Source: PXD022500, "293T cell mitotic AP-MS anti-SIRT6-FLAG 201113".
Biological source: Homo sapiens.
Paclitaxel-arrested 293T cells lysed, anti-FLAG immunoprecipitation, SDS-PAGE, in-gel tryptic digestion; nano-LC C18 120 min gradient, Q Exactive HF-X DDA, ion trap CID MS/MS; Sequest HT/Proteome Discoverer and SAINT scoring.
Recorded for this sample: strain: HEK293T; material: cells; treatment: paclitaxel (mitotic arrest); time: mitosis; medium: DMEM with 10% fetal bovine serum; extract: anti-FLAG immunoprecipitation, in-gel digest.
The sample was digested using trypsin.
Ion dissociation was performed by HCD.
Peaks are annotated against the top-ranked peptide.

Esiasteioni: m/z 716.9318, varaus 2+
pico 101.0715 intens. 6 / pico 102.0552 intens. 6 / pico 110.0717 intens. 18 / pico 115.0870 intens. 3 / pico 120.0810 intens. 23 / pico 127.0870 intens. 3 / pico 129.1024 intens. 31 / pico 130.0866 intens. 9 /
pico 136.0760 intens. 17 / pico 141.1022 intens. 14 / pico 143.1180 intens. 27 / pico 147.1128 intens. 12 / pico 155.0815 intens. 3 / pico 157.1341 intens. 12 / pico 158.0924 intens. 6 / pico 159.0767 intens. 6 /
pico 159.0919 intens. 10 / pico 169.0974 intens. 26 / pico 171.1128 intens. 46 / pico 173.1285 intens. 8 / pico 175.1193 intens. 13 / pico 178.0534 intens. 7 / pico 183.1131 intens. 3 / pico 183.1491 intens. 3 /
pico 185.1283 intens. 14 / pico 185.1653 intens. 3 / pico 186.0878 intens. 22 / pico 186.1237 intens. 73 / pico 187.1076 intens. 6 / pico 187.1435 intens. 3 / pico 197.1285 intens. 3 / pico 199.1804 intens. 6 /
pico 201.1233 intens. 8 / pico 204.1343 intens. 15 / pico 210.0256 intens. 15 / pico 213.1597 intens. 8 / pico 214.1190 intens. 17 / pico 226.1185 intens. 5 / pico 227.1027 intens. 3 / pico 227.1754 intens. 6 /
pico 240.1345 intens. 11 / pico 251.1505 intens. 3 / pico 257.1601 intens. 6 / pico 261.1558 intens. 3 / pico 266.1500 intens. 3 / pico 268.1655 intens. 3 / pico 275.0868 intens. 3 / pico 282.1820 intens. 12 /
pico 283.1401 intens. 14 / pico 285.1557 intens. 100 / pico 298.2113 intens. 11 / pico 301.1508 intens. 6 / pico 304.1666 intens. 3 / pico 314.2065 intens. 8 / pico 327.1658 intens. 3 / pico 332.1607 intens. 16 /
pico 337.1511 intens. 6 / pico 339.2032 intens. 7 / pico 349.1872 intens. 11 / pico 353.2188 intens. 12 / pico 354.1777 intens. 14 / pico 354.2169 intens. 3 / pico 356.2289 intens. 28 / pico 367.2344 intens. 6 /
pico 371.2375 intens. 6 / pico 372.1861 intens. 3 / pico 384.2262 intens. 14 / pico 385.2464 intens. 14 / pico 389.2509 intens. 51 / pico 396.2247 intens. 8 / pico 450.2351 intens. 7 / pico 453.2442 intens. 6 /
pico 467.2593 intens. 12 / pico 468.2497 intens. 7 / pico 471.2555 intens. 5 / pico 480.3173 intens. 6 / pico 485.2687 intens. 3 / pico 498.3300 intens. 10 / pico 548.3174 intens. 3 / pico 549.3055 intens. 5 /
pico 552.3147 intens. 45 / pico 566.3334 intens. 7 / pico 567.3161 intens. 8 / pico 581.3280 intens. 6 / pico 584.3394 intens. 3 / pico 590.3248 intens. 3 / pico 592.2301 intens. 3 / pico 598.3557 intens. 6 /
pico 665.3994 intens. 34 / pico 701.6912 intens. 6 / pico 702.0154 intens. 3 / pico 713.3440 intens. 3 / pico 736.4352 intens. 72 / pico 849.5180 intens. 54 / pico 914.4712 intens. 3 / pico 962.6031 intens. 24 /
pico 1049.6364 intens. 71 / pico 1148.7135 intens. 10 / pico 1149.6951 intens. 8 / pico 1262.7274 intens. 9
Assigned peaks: [(147.1128, "y1"), (204.1343, "y2"), (389.2509, "y3"), (552.3147, "y4"), (665.3994, "y5"), (736.4352, "y6"), (849.5180, "y7"), (962.6031, "y8"), (1049.6364, "y9"), (1148.7135, "y10"), (171.1128, "b2"), (285.1557, "b3"), (384.2262, "b4"), (471.2555, "b5"), (584.3394, "b6"), (129.1024, "y1-H2O"), (130.0866, "y1-NH3"), (186.1237, "y2-H2O"), (187.1076, "y2-NH3"), (371.2375, "y3-H2O"), (453.2442, "b5-H2O"), (566.3334, "b6-H2O"), (567.3161, "b6-NH3"), (143.1180, "a2"), (257.1601, "a3"), (356.2289, "a4"), (157.1341, "int. LA-CO"), (158.0924, "int. AN-CO"), (173.1285, "int. SL-CO"), (183.1131, "int. SL-H2O"), (185.1283, "int. LA"), (186.0878, "int. AN"), (199.1804, "int. LL-CO"), (201.1233, "int. SL"), (214.1190, "int. NV"), (227.1754, "int. LL"), (283.1401, "int. NVS-H2O"), (298.2113, "int. LLA"), (301.1508, "int. NVS"), (314.2065, "int. SLL"), (349.1872, "int. YK[Carbamidomethyl]"), (372.1861, "int. ANVS"), (385.2464, "int. SLLA"), (136.0760, "Y immonium")]
Candidate: VANVSLLALYK[Carbamidomethyl]GK [moderate, 75%] / anything else [very low, 25%]